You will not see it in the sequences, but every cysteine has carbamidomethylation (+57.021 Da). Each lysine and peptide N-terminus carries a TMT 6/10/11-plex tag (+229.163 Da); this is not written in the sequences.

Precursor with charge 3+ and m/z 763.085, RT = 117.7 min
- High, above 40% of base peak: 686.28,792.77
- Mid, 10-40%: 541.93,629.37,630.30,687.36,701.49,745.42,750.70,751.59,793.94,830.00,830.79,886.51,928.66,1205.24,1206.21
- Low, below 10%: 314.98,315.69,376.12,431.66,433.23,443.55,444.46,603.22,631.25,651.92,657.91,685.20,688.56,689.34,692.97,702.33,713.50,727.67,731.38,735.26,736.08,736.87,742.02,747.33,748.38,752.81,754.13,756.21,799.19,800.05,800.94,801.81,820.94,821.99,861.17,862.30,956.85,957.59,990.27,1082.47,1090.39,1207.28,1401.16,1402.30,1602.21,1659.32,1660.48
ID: MSDAQVQTDPVSIGPVGK
Certainty: confident, 99%
Chemical formula: C93[13C]8H169N23[15N]2O32S
Monoisotopic mass: 2286.2295 Da
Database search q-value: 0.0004
Protein match: Breast carcinoma-amplified sequence 1 homolog (Bcas1, Q80YN3)
Measured neutral mass: 2286.233 Da
Assignments: 376.12 [y1], 433.23 [y2], 629.37 [y4], 686.28 [y5], 886.51 [y7], 541.93 [y9(2+)], 1090.39 [b8], 603.22 [b9(2+)], 651.92 [b10(2+)], 701.49 [b11(2+)], 801.81 [b13(2+)], 830.00 [b14(2+)], 792.77 [b13-H2O(2+)], 820.94 [b14-H2O(2+)], 630.30 [y4 M+1]

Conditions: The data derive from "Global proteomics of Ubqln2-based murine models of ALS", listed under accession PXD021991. The study's record names Homo sapiens and Mus musculus. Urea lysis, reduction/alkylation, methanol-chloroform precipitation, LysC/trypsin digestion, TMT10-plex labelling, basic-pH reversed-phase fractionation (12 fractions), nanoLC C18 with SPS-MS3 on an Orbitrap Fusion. The sample: material: hippocampus; tmt channels: Ubqln2 knockout and wild type littermates mixed; method: TMT10-plex SPS-MS3, Orbitrap Fusion; fraction: 5. Digestion enzyme: trypsin. The fragments were produced by CID. Fragment tolerance: 0.5 m/z.